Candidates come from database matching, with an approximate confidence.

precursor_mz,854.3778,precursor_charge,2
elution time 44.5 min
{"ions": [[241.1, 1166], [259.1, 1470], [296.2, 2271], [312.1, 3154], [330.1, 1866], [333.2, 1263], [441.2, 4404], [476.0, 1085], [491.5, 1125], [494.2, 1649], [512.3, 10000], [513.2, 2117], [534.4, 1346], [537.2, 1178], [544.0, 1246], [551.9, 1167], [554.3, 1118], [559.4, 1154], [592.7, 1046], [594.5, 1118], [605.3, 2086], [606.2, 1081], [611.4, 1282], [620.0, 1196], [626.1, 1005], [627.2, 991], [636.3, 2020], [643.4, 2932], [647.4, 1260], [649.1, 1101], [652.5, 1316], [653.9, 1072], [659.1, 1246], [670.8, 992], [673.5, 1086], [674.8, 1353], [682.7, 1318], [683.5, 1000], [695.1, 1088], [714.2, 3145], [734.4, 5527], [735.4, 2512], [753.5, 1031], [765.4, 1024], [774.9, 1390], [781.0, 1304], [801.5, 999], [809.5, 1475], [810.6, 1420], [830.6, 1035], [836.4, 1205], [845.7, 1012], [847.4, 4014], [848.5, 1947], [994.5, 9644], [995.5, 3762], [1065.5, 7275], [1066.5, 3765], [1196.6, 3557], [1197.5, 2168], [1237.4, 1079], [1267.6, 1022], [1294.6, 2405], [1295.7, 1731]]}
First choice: (-17.03)-QAEEAMAFIENNMAR
Chance of being right: 0.99
Modified residues: cyclisation to pyroglutamate on the N-terminus
Monoisotopic mass: 1706.7392 Da
Error: +1.1 ppm
What each peak is: b5 = 512.3 | y8 = 994.5 | y9 = 1065.5 | y6 = 734.4 | b4 = 441.2 | y7 = 847.4 | y9 isotope = 1066.5 | y8 isotope = 995.5 | y10 = 1196.6 | b3 = 312.1 | b7 = 714.2 | b6 = 643.4 | y6 isotope = 735.4 | y10 isotope = 1197.5 | b5 isotope = 513.2 | y5 = 605.3 | y7 isotope = 848.5 | b5-H2O = 494.2 | y5 isotope = 606.2 | y11 = 1267.6 | precursor-H2O 2+ = 845.7

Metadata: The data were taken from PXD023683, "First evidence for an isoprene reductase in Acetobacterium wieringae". Recorded for this sample: organism: enrichment culture (Acetobacterium wieringae and Comamonas sp.); material: cells; medium: H2/bicarbonate minimal medium; treatment: isoprene; time: 10 days. The sample was digested using trypsin. Precursors were fragmented using HCD; instrument: Orbitrap Fusion Lumos. Fragment masses are of low resolution, good to about 0.5 m/z.